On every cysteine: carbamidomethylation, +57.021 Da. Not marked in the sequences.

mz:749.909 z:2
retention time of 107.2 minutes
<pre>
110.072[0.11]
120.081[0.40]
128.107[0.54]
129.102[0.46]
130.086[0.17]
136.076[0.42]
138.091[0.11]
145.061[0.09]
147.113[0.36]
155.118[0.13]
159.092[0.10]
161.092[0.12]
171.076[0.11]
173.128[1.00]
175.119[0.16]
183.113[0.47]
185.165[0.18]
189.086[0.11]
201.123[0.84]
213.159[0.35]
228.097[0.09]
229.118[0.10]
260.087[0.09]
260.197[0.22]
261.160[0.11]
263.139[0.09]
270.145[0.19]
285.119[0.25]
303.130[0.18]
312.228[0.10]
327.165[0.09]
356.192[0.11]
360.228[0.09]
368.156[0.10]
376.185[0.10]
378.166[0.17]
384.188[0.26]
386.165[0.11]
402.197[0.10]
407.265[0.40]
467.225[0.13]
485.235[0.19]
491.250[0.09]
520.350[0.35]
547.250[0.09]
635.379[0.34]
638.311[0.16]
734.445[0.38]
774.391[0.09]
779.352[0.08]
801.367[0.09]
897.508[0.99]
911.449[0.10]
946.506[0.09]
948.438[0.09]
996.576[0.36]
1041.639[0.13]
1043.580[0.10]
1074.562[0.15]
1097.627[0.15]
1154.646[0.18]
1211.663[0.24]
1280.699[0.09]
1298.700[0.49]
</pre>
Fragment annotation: 147.113 y1 +K, 260.197 y2 +L, 407.265 y3 +F, 520.350 y4 +I, 635.379 y5 +D, 734.445 y6 +V, 897.508 y7 +Y, 996.576 y8 +V, 1097.627 y9 +T, 1154.646 y10 +G, 1211.663 y11 +G, 1298.700 y12 +S, 201.123 b2 +VT, 402.197 b5 +SGG, 129.102 y1-H2O, 130.086 y1-NH3, 1280.699 y12-H2O, 183.113 b2-H2O, 270.145 b3-H2O, 327.165 b4-H2O, 384.188 b5-H2O, 485.235 b6-H2O, 173.128 a2, 145.061 internal-SG, 161.092 internal-TS-CO, 171.076 internal-TS-H2O, 189.086 internal-TS, 229.118 internal-DI, 261.160 internal-IF, 263.139 internal-VY, 303.130 internal-TSGG, 376.185 internal-DIF, 378.166 internal-YVD, 491.250 internal-YVDI, 120.081 imm. F, 136.076 imm. Y
Proposed peptide: VTSGGTVYVDIFLK
Reliability: high, 99%
Other contenders: none close
Formula: C70H111N15O21
Calculated monoisotopic mass: 1497.8079 Da
Intensity explained: 73%
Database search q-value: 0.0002
Taxon: Tenebrio molitor
Neutral mass: 1497.803 Da

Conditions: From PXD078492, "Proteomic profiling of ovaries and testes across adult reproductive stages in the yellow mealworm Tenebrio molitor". The biological material was derived from Tenebrio molitor. Recorded for this sample: material: ovary; time: 1 days post-eclosion. Protease used: trypsin. The spectra come from Q Exactive HF, and fragmentation was by HCD.